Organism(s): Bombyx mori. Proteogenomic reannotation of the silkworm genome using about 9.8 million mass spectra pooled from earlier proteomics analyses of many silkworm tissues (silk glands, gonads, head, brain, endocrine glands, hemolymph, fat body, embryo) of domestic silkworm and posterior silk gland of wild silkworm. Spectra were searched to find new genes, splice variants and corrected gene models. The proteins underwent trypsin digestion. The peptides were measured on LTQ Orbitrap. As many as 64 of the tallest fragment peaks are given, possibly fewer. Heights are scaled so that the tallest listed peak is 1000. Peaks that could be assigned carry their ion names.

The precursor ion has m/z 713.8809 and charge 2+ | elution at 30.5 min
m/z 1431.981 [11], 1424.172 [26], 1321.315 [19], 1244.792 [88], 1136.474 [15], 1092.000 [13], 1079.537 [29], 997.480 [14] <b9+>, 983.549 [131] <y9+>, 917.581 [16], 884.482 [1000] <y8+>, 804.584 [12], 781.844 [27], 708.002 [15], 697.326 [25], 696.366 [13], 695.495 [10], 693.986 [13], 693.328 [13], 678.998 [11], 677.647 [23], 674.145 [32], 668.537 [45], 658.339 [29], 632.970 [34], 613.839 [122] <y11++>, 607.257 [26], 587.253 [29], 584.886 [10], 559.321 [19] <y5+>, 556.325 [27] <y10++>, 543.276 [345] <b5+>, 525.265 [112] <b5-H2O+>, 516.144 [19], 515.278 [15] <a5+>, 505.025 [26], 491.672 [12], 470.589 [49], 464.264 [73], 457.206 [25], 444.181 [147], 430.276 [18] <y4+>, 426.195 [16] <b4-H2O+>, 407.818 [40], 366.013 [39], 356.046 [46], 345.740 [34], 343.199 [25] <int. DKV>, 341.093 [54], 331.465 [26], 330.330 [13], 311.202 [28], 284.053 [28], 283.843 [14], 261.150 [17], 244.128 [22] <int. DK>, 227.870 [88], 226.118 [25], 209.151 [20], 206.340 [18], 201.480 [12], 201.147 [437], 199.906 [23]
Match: AEDKVPEVEAALR
Probability correct: 0.99
Alternatives: none
Molecular formula: C61H103N17O22 | Matched intensity: 50% | Species: Bombyx mori | Precursor neutral mass: 1425.747 Da | Specificity: one end was not made by the enzyme | Order not shown by the fragments: A1-E2, P6-V8, A10-R13